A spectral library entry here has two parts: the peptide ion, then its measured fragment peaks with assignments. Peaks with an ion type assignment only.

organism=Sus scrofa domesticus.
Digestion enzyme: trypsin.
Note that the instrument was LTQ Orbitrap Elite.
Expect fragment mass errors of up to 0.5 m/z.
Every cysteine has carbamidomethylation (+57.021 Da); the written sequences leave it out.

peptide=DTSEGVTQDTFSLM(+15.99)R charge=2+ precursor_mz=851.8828
> 522.30: 39 y4
> 571.36: 17 b6-H2O
> 589.28: 31 b6
> 669.40: 25 y5
> 672.41: 10 b7-H2O
> 752.61: 9 y6-H2O
> 770.42: 17 y6
> 818.51: 26 b8
> 885.59: 47 y7
> 886.54: 12 y7 M+1
> 933.57: 14 b9
> 1013.64: 27 y8
> 1014.66: 14 y8 M+1
> 1034.70: 12 b10
> 1114.71: 100 y9
> 1115.72: 39 y9 M+1
> 1163.58: 15 b11-H2O
> 1181.67: 31 b11
> 1182.64: 12 b11 M+1
> 1213.87: 15 y10
Conf.: very high, 99%

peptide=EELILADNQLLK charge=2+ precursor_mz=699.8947
> 354.19: 13 b3-H2O
> 372.20: 15 b3
> 401.30: 8 y7(2+)
> 467.32: 24 b4-H2O
> 485.36: 23 b4
> 598.37: 25 b5
> 615.28: 15 y5
> 651.52: 13 b6-H2O
> 669.57: 19 b6
> 730.51: 36 y6
> 784.49: 12 b7
> 801.56: 87 y7
> 802.59: 29 y7 M+1
> 914.65: 100 y8
> 915.73: 52 y8 M+1
> 1027.81: 18 y9
> 1028.72: 14 y9 M+1
> 1139.68: 12 b10
> 1252.85: 11 b11
Conf.: very high, 99%